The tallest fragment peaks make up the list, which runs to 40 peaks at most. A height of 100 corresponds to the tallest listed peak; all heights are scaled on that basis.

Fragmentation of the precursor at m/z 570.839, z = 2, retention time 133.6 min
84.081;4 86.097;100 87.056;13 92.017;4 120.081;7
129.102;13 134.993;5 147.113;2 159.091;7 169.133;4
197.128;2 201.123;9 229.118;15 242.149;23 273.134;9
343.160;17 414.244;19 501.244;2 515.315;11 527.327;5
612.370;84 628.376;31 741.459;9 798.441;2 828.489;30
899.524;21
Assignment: GAIASLTLPAAR
Posterior probability: 0.99
Other candidates: -
Modifications: none; Formula: C50H89N15O15; Calculated mass: 1139.6663 Da; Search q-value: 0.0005; Source protein: 3-hydroxyacyl-CoA dehydrogenase type-2 (fadBA, Q88KS5); Location: 166-177; Order not fixed by the main ion series: G1-I3, P9-R12
Peak identities: 414.244 = y4, 527.327 = y5, 628.376 = y6, 741.459 = y7, 828.489 = y8, 899.524 = y9, 242.149 = b3, 201.123 = internal SL, 86.097 = imm. L/I

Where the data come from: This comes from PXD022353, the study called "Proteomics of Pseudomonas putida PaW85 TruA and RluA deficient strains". The sample was taken from Pseudomonas putida KT2440. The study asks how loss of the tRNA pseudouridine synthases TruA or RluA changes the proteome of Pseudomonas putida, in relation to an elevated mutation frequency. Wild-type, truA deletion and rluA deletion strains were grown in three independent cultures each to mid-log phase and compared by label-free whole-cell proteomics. Recorded for this sample: strain: PaW85 (KT2440 isogenic); material: whole cells; genotype: rluA deletion; medium: M9 glucose + casamino acids; time: mid-log phase. Digestion protease: trypsin. For these measurements the instrument was LTQ Orbitrap XL.